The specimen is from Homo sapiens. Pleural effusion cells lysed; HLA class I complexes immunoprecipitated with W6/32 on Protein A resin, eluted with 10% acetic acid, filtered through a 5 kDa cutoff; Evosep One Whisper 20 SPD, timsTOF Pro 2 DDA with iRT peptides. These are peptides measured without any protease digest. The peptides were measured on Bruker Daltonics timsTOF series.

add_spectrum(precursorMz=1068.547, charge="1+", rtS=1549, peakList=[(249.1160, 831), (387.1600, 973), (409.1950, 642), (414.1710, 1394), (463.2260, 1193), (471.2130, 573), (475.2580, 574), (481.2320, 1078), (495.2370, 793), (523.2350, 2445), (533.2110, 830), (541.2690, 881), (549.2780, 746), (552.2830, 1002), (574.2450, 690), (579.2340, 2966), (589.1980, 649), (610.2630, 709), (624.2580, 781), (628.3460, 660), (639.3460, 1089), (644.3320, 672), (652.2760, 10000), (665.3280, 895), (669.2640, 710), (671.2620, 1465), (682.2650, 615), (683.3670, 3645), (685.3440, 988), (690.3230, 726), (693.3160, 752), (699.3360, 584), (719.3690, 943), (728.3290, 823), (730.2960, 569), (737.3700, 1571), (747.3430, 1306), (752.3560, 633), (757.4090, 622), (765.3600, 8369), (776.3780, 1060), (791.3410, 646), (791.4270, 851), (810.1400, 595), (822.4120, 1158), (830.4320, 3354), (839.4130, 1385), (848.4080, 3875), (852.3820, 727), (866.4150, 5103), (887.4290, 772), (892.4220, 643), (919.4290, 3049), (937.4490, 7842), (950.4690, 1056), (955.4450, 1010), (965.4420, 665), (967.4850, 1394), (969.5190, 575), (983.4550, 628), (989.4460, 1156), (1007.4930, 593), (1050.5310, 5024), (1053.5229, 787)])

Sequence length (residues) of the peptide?
Residues: 9.

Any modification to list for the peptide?
No, none to report.

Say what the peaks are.
683.3670 -> y6 | 830.4320 -> y7 +F | 967.4850 -> y8 +H | 523.2350 -> b4 | 652.2760 -> b5 +E | 765.3600 -> b6 +L | 866.4150 -> b7 +T | 937.4490 -> b8 +A | 747.3430 -> b6-H2O | 848.4080 -> b7-H2O | 919.4290 -> b8-H2O | 495.2370 -> a4 | 737.3700 -> a6 | 1050.5310 -> precursor-H2O | 414.1710 -> int. FHE | 481.2320 -> int. HELT

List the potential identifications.
THFHELTAL
Match confidence: near certain, 99%

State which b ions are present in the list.
b4, b5, b6, b7 and b8.